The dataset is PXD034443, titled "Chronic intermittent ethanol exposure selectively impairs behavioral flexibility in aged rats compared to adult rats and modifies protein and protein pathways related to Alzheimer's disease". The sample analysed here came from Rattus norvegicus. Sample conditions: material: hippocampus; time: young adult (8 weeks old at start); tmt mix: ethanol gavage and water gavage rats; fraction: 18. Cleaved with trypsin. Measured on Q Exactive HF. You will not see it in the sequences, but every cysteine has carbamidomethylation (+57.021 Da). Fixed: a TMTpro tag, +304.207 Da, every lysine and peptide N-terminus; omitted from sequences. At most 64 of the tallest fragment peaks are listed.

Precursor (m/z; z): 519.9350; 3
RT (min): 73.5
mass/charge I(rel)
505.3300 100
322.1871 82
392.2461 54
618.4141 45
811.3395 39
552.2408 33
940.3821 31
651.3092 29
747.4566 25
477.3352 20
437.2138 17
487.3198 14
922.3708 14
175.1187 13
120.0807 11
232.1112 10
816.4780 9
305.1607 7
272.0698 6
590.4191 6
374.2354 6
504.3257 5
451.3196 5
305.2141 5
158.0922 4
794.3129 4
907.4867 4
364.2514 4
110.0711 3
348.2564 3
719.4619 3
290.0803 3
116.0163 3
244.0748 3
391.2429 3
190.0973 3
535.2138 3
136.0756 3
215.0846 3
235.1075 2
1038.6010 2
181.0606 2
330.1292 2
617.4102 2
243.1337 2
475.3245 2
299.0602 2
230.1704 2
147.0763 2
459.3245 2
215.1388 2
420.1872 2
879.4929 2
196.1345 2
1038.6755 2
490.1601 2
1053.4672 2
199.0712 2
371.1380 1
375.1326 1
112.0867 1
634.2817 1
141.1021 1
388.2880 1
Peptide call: SIIECVDDFR 99%
Mods: only the fixed ones; Chemical formula: C61[13C]7H109N15[15N]2O22S; Explained intensity: 87%; Backbone bonds with an ion: 9 of 9; Protein: SEC23-interacting protein (Sec23ip, A6IA18); Organism: Rattus norvegicus; Precursor neutral mass: 1556.783 Da
Marked peaks:
505.3300,b2+
322.1871,y2+
392.2461,b1+
618.4141,b3+
811.3395,y6+
552.2408,y4+
940.3821,y7+
651.3092,y5+
747.4566,b4+
477.3352,a2+
437.2138,y3+
487.3198,b2-H2O+
922.3708,y7-H2O+
175.1187,y1+
120.0807,Imm-F
305.1607,y2-NH3+
272.0698,internal-EC-H2O
590.4191,a3+
305.2141,tag ion
158.0922,y1-NH3+
794.3129,y6-NH3+
907.4867,b5+
364.2514,a1+
719.4619,a4+
290.0803,internal-EC
535.2138,y4-NH3+
330.1292,internal-VDD
243.1337,internal-IE
215.1388,internal-IE-CO
420.1872,y3-NH3+
879.4929,a5+
490.1601,internal-CVDD
1053.4672,y8+
375.1326,internal-CVD
112.0867,Imm-R-NH3
634.2817,y5-NH3+